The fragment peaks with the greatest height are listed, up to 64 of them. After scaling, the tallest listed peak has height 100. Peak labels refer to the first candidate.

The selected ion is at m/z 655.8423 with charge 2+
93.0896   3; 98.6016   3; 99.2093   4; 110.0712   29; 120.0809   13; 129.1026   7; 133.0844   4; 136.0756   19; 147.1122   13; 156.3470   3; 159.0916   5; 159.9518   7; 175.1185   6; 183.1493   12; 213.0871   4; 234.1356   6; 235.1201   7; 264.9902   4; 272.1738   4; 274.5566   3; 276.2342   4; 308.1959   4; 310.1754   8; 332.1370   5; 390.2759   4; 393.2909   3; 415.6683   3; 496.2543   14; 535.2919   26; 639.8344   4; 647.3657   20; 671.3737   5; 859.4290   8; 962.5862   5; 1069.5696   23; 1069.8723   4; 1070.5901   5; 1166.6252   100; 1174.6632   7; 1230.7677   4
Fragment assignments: 147.1122 -> y1 | 310.1754 -> y2 | 496.2543 -> y3 | 859.4290 -> y6 | 1069.5696 -> y8 | 535.2919 -> y8^2 | 1166.6252 -> y9 | 129.1026 -> y1-H2O | 308.1959 -> internal-PPI | 671.3737 -> internal-PPISYI | 136.0756 -> imm(Y) | 159.0916 -> imm(W)
Match: GSPPISYIWYK
Estimated confidence: very high, 99%
Modifications: none; Molecular formula: C65H91N13O16; Share of listed intensity explained: 56%; Bond coverage: 6 of 10; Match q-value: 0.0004; From protein: V-set and immunoglobulin domain-containing protein 4 (VSIG4, Q9Y279); Residues: 169-179; Protein's organism: Homo sapiens; Neutral mass: 1309.670 Da

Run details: The sample comes from Homo sapiens. Conditions of this sample: material: cerebrospinal fluid. Digested with trypsin. The mass spectrometer used for acquisition was Q Exactive. Processing: isotope clusters collapsed and converted to charge 1; other peaks left as measured.